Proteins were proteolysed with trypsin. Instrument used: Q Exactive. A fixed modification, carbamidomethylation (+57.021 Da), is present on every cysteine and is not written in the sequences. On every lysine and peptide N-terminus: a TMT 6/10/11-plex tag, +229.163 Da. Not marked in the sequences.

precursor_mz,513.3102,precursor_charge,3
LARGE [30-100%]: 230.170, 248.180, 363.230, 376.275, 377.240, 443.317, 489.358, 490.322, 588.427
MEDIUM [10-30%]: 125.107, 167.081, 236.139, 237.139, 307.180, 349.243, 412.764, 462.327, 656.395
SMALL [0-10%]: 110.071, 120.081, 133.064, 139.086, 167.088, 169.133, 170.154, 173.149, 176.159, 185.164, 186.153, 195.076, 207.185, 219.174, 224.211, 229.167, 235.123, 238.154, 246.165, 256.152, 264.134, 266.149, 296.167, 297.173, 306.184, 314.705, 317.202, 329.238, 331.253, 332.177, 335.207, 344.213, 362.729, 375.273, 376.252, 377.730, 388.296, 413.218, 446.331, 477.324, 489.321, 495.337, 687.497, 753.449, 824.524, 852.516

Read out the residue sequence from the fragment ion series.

At charge 3+, a precursor m/z of 513.3102 gives a neutral mass of 1536.909 Da.

With water plus a proton (19.018) as the starting point, the y ladder from the C-terminus reads:
y1 376.275: +357.257 = K(+229.16)
y2 489.358: +113.083 = L/I
y3 588.427: +99.069 = V
y4 687.497: +99.070 = V
Step from the last y ion to MH+: 850.42 = a stretch of undetermined residues

b series, read from the N-terminus, starting from a proton (1.007):
b1 377.240: +376.233 = F with the terminal +229.16
b2 490.322: +113.082 = L/I

Across the two ladders, b 490.322 to the complement of y 687.497: 361.10 = a stretch of undetermined residues

Result: FL<361.10>VVLK, incomplete where a mass is shown. L = Leu or Ile.

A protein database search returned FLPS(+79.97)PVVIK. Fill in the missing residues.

The gap of 361.10 is PS(+79.97)P, calculated 361.104.
Its calculated mass is 1536.909 Da, and the precursor gives 1536.909.

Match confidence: secure, 99%
Identified fragments: 120.08 -> imm F | 230.17 -> whole tag | 349.24 -> a1 | 376.28 -> y1 | 377.24 -> b1 | 462.33 -> a2 | 489.36 -> y2 | 490.32 -> b2 | 588.43 -> y3 | 656.40 -> b4-H3PO4 | 687.50 -> y4 | 753.45 -> b5-H3PO4 | 852.52 -> b6-H3PO4